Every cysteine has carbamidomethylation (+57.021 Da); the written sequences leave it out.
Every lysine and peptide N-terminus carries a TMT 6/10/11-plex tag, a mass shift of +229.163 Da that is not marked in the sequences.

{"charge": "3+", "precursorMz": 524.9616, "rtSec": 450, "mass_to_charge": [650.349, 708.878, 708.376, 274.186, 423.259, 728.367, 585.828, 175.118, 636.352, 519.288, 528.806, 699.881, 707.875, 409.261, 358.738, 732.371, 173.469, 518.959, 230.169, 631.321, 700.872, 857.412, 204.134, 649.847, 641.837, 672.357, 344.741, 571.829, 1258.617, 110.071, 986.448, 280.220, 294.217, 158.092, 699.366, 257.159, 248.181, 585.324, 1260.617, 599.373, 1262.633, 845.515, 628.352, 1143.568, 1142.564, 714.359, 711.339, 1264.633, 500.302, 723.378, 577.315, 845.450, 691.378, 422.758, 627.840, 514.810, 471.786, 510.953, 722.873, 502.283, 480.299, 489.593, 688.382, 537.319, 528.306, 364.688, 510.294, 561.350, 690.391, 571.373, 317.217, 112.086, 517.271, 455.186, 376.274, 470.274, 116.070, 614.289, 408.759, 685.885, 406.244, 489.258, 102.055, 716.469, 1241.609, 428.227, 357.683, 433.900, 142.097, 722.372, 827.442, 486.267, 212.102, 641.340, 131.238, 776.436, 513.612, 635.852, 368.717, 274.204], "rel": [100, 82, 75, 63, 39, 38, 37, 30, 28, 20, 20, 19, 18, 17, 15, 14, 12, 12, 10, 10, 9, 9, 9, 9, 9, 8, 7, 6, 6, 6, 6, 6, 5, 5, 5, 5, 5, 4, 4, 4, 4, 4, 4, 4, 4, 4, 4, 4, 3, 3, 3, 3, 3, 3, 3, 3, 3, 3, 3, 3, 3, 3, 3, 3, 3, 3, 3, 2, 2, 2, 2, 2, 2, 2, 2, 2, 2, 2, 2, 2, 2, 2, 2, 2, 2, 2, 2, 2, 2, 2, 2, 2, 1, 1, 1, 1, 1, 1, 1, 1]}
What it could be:
#1 KEEPNNEVR	very high, 99%
Modified residues: only the fixed ones | Theoretical neutral mass: 1571.8673 Da | Bonds covered: 8 of 8 | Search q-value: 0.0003 | Protein match: Importin-95 (CTHT_0012280, G0S143) | Residues: 190-198
Identified fragments:
| m/z | ion |
|---|---|
| 102.055 | imm(E) |
| 112.086 | imm(R-NH3) |
| 158.092 | y1-NH3 |
| 175.118 | y1 |
| 212.102 | int. PN |
| 230.169 | tag ion |
| 257.159 | y2-NH3 |
| 274.186 | y2 |
| 294.217 | b1^2 |
| 358.738 | b2^2 |
| 364.688 | y6^2 |
| 423.259 | b3^2 |
| 455.186 | int. EPNN |
| 471.786 | b4^2 |
| 517.271 | y4 |
| 518.959 | parent-H2O^3 |
| 519.288 | parent-NH3^3 |
| 528.806 | b5^2 |
| 577.315 | b6-NH3^2 |
| 585.828 | b6^2 |
| 614.289 | y5-NH3 |
| 631.321 | y5 |
| 641.340 | b7-H2O^2 |
| 641.837 | b7-NH3^2 |
| 650.349 | b7^2 |
| 699.881 | b8^2 |
| 711.339 | y6-NH3 |
| 716.469 | b2 |
| 728.367 | y6 |
| 845.515 | b3 |
| 857.412 | y7 |
| 986.448 | y8 |

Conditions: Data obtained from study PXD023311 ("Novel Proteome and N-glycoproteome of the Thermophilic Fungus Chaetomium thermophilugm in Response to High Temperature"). The sample originates from Thermochaetoides thermophila. Recorded for this sample: strain: CGMCC 3.17990; material: mycelium; medium: CCM medium; time: 3 days growth; temperature: 30, 50 and 55 °C mixed in one TMT set; fraction: 4. Cleaved with trypsin. Spectra were recorded on Q Exactive Plus using HCD fragmentation.